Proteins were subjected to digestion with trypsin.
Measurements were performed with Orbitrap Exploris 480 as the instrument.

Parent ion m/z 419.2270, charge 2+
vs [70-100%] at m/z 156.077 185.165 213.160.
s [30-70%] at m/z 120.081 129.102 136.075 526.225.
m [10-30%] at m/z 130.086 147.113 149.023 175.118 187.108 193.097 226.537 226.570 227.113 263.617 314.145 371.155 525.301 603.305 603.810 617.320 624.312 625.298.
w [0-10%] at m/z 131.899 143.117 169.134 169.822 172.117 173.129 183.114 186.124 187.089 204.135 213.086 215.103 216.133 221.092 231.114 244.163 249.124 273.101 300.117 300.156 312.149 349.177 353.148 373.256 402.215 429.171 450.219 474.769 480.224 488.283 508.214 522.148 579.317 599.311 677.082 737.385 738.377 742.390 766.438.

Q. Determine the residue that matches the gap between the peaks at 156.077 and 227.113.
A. The difference is 71.036, which corresponds to alanine (A), residue mass 71.037.

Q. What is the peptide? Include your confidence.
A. VLVPDSAH, 99%

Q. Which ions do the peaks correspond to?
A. 156.077 y1 | 185.165 a2 | 213.086 PD internal | 213.160 b2 | 227.113 y2 | 263.617 y5++ | 300.117 PDS internal | 314.145 y3 | 371.155 PDSA internal | 429.171 y4 | 508.214 y5-H2O | 526.225 y5 | 625.298 y6 | 738.377 y7

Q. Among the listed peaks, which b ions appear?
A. b2.

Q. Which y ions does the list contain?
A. y1, y2, y3, y4, y5, y6 and y7.